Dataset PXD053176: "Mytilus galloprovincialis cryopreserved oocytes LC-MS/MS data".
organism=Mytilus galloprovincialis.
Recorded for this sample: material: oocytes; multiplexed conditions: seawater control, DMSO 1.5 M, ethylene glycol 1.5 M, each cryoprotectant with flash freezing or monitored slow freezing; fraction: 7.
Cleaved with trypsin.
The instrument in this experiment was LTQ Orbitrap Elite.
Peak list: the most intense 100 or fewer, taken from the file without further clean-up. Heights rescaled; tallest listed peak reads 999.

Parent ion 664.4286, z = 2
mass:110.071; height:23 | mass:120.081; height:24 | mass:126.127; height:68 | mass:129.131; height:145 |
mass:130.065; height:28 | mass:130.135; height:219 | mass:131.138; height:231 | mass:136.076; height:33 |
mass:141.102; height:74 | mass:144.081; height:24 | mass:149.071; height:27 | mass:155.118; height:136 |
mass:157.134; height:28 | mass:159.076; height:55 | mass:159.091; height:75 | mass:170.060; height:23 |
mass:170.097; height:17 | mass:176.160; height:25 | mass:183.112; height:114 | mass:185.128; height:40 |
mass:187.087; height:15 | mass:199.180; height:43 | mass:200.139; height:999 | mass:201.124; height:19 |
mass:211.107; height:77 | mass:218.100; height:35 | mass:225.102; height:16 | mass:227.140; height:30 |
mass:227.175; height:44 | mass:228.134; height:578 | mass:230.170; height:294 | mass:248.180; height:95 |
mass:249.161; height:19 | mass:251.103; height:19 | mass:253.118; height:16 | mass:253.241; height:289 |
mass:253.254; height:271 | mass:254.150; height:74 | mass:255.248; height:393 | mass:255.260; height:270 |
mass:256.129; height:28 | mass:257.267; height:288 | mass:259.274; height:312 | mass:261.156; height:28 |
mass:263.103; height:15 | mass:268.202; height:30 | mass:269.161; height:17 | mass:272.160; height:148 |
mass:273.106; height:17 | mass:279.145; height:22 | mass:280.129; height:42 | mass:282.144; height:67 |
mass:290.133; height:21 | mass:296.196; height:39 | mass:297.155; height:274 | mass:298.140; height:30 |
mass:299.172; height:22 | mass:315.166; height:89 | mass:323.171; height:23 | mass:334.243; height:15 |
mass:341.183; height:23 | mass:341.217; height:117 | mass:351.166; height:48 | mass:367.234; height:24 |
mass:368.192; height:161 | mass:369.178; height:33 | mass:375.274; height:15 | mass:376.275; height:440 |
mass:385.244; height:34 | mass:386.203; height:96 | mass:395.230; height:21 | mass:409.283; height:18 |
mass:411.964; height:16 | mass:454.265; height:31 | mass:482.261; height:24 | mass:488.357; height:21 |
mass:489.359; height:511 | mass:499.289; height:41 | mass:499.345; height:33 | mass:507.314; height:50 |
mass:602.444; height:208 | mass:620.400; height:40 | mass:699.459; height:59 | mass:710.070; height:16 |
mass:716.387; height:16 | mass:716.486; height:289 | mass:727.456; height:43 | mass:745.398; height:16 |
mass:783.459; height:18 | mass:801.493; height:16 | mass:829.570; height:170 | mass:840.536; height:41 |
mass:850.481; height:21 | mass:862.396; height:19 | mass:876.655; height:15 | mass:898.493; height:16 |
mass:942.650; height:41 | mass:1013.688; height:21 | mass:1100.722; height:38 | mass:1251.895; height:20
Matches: {"NISALLNILK[TMT6plex]": "almost certain, 99%"}
Mods: a TMT 6/10/11-plex tag on K10
Elemental formula: C58[13C]4H111N14[15N]O16
Monoisotopic mass: 1326.8438 Da
Matched intensity: 62%
Cleavages seen: 8 of 9
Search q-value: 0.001
Protein match: Leucine-rich PPR motif-containing protein, mitochondrial (MGAL_10B060224, A0A8B6CJW3)
Position in protein: 350-359
Observed mass: 1326.843 Da
Residues the ladder does not order: N1-I2
Assigned peaks: 126.127 is tag reporter, 129.131 is tag reporter, 130.135 is tag reporter, 131.138 is tag reporter, 157.134 is AL-CO internal, 159.076 is SA internal, 183.112 is IS-H2O internal, 185.128 is AL internal, 199.180 is LL-CO internal, 200.139 is a(2)+, 201.124 is IS internal, 211.107 is b(2)-NH3+, 227.175 is LL internal, 228.134 is b(2)+, 230.170 is cleaved tag, 254.150 is ISA-H2O internal, 272.160 is ISA internal, 297.155 is b(3)-H2O+, 298.140 is b(3)-NH3+, 315.166 is b(3)+, 341.217 is LLN internal, 368.192 is b(4)-H2O+, 369.178 is b(4)-NH3+, 376.275 is y(1)+, 385.244 is ISAL internal, 386.203 is b(4)+, 482.261 is b(5)-NH3+, 489.359 is y(2)+, 499.289 is b(5)+, 602.444 is y(3)+, 699.459 is y(4)-NH3+, 716.486 is y(4)+, 829.570 is y(5)+, 942.650 is y(6)+, 1013.688 is y(7)+, 1100.722 is y(8)+